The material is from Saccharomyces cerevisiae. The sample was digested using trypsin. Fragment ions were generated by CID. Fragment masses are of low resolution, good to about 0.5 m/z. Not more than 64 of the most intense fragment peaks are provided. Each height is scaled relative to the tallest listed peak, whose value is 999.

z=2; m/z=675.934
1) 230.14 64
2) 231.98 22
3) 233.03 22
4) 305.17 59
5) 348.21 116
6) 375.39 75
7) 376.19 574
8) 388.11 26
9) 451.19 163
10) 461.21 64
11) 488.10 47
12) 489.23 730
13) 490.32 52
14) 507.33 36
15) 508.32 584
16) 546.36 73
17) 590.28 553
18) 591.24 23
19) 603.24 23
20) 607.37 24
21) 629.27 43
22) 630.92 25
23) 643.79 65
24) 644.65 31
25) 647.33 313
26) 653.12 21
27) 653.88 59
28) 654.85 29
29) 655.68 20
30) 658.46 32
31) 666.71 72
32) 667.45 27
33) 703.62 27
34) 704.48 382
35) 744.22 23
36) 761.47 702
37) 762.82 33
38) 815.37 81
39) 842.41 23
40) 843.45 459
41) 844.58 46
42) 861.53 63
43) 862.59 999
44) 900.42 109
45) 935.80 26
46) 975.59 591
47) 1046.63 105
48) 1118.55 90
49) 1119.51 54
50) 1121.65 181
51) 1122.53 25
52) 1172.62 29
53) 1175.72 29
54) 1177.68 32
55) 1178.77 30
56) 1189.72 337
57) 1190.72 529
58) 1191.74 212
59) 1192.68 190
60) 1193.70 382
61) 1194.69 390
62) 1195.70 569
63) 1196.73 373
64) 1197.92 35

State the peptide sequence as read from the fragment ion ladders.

Precursor record: m/z 675.934 | charge 2+ | neutral mass 1349.853 Da.

y ladder, read from the C-terminal end, beginning with water plus a proton (19.018):
y1 451.19: +432.17 = K(+304.21)
y2 508.32: +57.13 = G
y3 607.37: +99.05 = V
y4 704.48: +97.11 = P
y5 761.47: +56.99 = G
y6 862.59: +101.12 = T
y7 975.59: +113.00 = L/I
Between the last y ion and the whole peptide (MH+): 375.27 = A with the terminal +304.21

Reading from the N-terminal end, the b series starts at a proton (1.007):
b1 376.19: +375.18 = A with the terminal +304.21
b2 489.23: +113.04 = L/I
b3 590.28: +101.05 = T
b4 647.33: +57.05 = G
b6 843.45: +196.12 = possibly P + V (order not shown)
b7 900.42: +56.97 = G
Delta (MH+ - H2O - last b): 432.43 = K(+304.21)

We match the spectrum to (itraq8)-AITGPVGK(itraq8), calculated mass 1349.849 Da. These steps cannot tell L from I.

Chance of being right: 0.99
Peaks accounted for:
a1: 348.21
b1: 376.19
y1: 451.19
a2: 461.21
b2: 489.23
y2: 508.32
b3: 590.28
b3 iso1: 591.24
y3: 607.37
b4-H2O: 629.27
b4: 647.33
y4: 704.48
y5: 761.47
a6: 815.37
b6: 843.45
y6: 862.59
b7: 900.42
y7: 975.59